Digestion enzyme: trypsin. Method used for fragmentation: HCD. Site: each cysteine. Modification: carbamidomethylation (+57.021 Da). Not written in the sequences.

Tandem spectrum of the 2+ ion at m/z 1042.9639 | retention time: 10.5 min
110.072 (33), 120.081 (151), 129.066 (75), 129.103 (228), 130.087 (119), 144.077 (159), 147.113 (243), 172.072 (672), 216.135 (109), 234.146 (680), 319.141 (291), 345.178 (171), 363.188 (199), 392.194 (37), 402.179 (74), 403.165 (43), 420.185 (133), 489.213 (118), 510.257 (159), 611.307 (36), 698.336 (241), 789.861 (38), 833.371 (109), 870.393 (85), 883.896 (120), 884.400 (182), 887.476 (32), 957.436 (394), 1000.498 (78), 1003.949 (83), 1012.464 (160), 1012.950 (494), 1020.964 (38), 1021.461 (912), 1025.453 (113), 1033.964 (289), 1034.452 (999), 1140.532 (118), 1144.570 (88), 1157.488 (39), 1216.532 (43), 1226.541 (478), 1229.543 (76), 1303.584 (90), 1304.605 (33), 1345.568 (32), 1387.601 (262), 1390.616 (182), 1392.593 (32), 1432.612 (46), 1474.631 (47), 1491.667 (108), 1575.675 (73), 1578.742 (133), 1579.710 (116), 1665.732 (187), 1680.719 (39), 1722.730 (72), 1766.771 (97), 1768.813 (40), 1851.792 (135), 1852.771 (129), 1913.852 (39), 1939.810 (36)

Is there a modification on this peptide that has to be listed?
Yes, report carbamylation on the N-terminus.

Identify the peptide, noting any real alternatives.
(carb)-QFTSSTSYNRGDSTFESK (prob. 0.99)

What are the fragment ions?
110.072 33 unknown
120.081 151 F immonium
129.066 75 unknown
129.103 228 y1-H2O
130.087 119 y1-NH3
144.077 159 a1
147.113 243 y1
172.072 672 b1
216.135 109 y2-H2O
234.146 680 y2
319.141 291 b2
345.178 171 y3-H2O
363.188 199 y3
392.194 37 a3
402.179 74 b3-H2O
403.165 43 b3-NH3
420.185 133 b3
489.213 118 b4-H2O
510.257 159 y4
611.307 36 y5
698.336 241 y6
789.861 38 y14^2
833.371 109 y15^2
870.393 85 y8
883.896 120 y16^2
884.400 182 y16^2 13C
887.476 32 unknown
957.436 394 y17^2
1000.498 78 unknown
1003.949 83 unknown
1012.464 160 unknown
1012.950 494 unknown
1020.964 38 unknown
1021.461 912 unknown
1025.453 113 unknown
1033.964 289 p-H2O^2
1034.452 999 p-NH3^2
1140.532 118 y10
1144.570 88 unknown
1157.488 39 unknown
1216.532 43 unknown
1226.541 478 unknown
1229.543 76 unknown
1303.584 90 y11
1304.605 33 unknown
1345.568 32 unknown
1387.601 262 b12
1390.616 182 y12
1392.593 32 unknown
1432.612 46 unknown
1474.631 47 b13
1491.667 108 y13
1575.675 73 b14
1578.742 133 unknown
1579.710 116 unknown
1665.732 187 y15
1680.719 39 unknown
1722.730 72 b15
1766.771 97 y16
1768.813 40 unknown
1851.792 135 b16
1852.771 129 unknown
1913.852 39 y17
1939.810 36 unknown

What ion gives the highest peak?
Peak at m/z 1034.452, assigned p-NH3^2: the whole peptide after loss of ammonia.

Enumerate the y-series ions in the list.
y1, y2, y3, y4, y5, y6, y8, y10, y11, y12, y13, y14, y15, y16 and y17.